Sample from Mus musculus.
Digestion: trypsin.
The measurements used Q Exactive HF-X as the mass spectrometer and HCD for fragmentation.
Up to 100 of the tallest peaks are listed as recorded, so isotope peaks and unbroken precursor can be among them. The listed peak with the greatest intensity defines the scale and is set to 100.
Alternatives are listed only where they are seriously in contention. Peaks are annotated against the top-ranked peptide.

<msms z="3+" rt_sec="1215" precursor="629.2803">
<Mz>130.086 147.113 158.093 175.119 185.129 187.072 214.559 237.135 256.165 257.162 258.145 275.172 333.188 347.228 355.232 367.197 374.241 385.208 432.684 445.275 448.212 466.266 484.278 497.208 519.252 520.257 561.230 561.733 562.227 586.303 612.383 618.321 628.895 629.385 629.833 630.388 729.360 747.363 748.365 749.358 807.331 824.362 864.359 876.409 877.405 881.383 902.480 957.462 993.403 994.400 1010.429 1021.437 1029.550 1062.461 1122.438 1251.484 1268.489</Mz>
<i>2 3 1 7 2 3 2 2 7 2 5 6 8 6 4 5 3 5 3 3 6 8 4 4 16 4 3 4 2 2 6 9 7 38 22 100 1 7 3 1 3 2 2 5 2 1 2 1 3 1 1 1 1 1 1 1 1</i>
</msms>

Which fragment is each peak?
- y1 +R, 175.12
- y3 +SA, 333.19
- y4 +D, 448.21
- y5 +A, 519.25
- y6 +V, 618.32
- y7 +E, 747.36
- y8 +E, 876.41
- y10 +GE, 1062.46
- b7, 824.36
- b8 +G, 881.38
- b9 +E, 1010.43
- y1-NH3, 158.09
- y7-H2O, 729.36
- b7-NH3, 807.33
- b8-NH3, 864.36
- b8-NH3^2, 432.68
- b9-NH3, 993.40
- b9-NH3^2, 497.21
- b10-NH3, 1122.44
- b10-H2O^2, 561.23
- b10-NH3^2, 561.73
- b11-NH3, 1251.48
- internal GE, 187.07
- y5 13C, 520.26
- y7 13C, 748.37
- y8 13C, 877.41
- b9-NH3 13C, 994.40

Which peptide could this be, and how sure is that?
QHRESGEGEEEVADSAR (prob. 99%)

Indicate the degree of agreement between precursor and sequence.
Expected m/z 629.2805; deviation -0.4 ppm.

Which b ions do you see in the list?
b7, b8 and b9.

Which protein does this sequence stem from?
Leucine-rich repeat-containing protein 47 (Lrrc47, Q505F5), residues 289 to 305.

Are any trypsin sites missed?
1, located after R3.